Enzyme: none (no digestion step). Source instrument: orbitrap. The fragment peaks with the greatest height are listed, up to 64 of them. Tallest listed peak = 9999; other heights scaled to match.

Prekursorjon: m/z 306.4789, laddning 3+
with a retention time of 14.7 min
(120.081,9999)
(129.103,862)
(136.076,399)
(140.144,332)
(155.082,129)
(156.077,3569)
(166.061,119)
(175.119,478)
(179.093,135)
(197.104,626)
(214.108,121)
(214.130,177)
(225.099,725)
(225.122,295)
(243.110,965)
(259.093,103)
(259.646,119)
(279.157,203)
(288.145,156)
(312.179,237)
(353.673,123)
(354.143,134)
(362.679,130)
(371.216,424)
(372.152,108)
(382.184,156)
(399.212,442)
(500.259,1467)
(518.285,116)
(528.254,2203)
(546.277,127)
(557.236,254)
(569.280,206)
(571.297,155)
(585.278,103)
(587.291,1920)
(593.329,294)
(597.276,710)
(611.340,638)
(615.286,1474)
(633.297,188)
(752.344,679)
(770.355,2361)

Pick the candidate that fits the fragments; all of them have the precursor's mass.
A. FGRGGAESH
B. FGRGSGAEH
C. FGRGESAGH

The answer is A, FGRGGAESH.

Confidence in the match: 0.99
Annotation:
immonium F	120.081
y1	156.077
internal GR	214.130
y2-H2O	225.099
y2	243.110
y3-H2O	354.143
y3	372.152
a6	518.285
b6	546.277
y6	557.236
y8-H2O	752.344
y8	770.355